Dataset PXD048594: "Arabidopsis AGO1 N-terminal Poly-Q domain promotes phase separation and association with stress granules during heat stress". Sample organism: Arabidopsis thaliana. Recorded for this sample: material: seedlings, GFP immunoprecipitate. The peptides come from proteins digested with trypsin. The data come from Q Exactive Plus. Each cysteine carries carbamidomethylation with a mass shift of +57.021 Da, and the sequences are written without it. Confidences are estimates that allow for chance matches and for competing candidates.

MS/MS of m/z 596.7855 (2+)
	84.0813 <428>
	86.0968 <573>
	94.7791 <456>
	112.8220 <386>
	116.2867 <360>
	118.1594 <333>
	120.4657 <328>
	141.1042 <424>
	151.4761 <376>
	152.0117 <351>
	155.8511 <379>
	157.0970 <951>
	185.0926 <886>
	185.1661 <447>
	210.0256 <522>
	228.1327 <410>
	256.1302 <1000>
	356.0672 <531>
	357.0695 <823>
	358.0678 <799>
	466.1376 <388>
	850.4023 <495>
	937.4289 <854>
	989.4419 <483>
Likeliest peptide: SPASNSASGGMVK
Match probability: 90%
Formula: C47H81N15O19S; Backbone bonds with an ion: 3 of 12; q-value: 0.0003; Neutral mass: 1191.556 Da
Peak assignments: 850.4023 [y9]; 937.4289 [y10]; 185.0926 [b2]; 256.1302 [b3]; 157.0970 [a2]; 228.1327 [a3]; 84.0813 [imm. K-NH3]